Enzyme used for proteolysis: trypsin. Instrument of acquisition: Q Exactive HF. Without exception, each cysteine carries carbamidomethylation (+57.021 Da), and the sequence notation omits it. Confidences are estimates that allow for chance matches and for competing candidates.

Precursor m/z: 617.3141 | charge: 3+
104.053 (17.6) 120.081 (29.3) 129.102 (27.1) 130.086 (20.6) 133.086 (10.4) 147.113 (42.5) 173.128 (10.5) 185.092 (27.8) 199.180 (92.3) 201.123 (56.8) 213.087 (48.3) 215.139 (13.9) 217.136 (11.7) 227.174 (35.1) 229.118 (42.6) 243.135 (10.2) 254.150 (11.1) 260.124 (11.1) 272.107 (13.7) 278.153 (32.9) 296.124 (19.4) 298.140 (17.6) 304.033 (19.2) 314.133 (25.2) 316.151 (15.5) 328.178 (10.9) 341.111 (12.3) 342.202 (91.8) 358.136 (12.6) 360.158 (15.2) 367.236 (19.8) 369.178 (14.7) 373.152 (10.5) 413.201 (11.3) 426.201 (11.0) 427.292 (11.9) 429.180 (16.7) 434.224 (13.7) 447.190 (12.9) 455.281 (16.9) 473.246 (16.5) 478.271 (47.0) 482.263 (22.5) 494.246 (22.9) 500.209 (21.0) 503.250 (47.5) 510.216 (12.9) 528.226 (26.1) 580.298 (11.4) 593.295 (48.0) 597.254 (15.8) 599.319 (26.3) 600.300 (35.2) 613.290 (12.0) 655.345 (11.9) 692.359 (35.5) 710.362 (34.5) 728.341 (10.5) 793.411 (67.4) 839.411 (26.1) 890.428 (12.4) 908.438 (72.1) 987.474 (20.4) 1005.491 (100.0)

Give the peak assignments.
104.053: imm(M), 129.102: y1-H2O, 130.086: y1-NH3, 147.113: y1, 173.128: int(TV-CO), 185.092: int(PD-CO), 199.180: a2, 201.123: int(TV), 213.087: int(PD), 227.174: b2, 229.118: int(ID), 260.124: int(SAT), 278.153: y2, 296.124: int(TPD-H2O), 298.140: int(DTV-H2O), 314.133: int(TPD), 316.151: int(DTV), 342.202: b3, 360.158: int(DIM), 413.201: int(PDTV), 427.292: a4, 447.190: int(DIMS), 455.281: b4, 478.271: y4, 494.246: y9-H2O++, 503.250: y9++, 528.226: int(PDTVD), 593.295: y5, 655.345: b6-H2O, 692.359: y6, 793.411: y7, 890.428: y8-H2O, 908.438: y8, 987.474: y9-H2O, 1005.491: y9

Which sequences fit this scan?
IIDIMSATPDTVDSLMK (0.99)

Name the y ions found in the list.
y1, y2, y4, y5, y6, y7, y8 and y9.